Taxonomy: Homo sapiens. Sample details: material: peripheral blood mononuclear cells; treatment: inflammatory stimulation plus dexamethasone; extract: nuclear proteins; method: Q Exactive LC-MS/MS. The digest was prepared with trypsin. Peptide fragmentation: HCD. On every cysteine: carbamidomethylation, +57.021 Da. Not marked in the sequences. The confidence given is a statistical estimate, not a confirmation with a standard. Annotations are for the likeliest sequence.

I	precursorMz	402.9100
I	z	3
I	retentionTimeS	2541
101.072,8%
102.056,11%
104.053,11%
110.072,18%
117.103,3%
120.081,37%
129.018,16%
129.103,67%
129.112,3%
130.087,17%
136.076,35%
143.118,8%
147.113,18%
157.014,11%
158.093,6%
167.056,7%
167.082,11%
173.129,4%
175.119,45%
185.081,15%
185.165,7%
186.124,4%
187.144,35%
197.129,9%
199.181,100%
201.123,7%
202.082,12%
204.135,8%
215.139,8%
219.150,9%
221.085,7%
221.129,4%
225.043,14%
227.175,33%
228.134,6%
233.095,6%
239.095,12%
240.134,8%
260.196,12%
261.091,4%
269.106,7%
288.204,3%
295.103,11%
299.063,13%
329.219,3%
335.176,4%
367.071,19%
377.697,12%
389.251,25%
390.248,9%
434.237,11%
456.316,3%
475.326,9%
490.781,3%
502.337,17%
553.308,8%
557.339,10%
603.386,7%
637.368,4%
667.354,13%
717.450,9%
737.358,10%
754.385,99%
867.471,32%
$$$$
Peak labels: 175.12 [y_1 +R], 390.25 [y_3 +SK], 553.31 [y_4 +Y], 667.35 [y_5 +N], 754.39 [y_6 +S], 377.70 [y_6^2], 867.47 [y_7 +I], 434.24 [y_7^2], 490.78 [y_8^2 +I], 227.18 [b_2 +II], 158.09 [y_1-NH3], 737.36 [y_6-NH3], 199.18 [a_2], 173.13 [internal IS-CO], 201.12 [internal IS], 202.08 [internal SN], 136.08 [imm(Y)]
Candidates, best first:
1. IIIISNYSKR (99%)
Molecular formula: C55H95N15O15
Theoretical neutral mass: 1205.7132 Da
Share of listed intensity explained: 44%
From protein: Pyrin and HIN domain-containing protein 1 (PYHIN1, Q6K0P9)
Position in protein: 268-277
Species: Homo sapiens